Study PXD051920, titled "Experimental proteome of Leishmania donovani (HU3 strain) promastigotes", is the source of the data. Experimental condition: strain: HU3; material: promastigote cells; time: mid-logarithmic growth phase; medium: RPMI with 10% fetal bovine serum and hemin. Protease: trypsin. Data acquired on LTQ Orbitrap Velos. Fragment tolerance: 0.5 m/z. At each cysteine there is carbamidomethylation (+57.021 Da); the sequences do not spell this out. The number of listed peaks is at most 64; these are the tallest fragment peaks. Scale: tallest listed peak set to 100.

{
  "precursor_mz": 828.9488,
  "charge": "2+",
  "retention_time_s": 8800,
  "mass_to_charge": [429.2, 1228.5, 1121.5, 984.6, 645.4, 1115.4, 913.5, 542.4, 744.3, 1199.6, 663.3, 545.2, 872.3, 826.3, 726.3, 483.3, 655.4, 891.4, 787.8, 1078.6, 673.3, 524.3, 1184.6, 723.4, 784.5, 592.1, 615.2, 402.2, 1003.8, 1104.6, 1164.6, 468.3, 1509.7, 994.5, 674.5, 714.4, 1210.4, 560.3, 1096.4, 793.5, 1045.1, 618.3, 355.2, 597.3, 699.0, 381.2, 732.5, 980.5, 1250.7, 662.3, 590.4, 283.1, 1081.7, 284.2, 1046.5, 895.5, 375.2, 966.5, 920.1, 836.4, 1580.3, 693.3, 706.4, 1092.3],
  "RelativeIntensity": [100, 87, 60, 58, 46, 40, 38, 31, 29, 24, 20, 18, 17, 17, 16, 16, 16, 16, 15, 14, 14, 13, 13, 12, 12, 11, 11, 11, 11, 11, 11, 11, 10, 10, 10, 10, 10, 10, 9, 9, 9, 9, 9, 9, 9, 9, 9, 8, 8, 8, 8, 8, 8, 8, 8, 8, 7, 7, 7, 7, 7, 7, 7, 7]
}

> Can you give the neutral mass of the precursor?
It comes to 1655.883 Da, via (m/z − 1.00728) × 2.

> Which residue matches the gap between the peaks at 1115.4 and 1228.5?
For a gap of 113.1, the match is leucine or isoleucine (L/I), with residue mass 113.1.

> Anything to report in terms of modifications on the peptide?
The answer is no.

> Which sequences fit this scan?
FIFQHAEELLPGGAK (99%)

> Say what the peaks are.
- y5, 429.2
- y6, 542.4
- y7, 655.4
- y8, 784.5
- y9, 913.5
- y10, 984.6
- y11, 1121.5
- y13++, 699.0
- y14, 1509.7
- b5, 673.3
- b6, 744.3
- b9, 1115.4
- b10, 1228.5
- b11++, 663.3
- y6-H2O, 524.3
- y9-H2O, 895.5
- y10-H2O, 966.5
- y11-NH3, 1104.6
- b6-H2O, 726.3
- a5, 645.4

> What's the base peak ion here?
The ion at m/z 429.2 is y5, corresponding to the last 5 residues (PGGAK), charge 1+.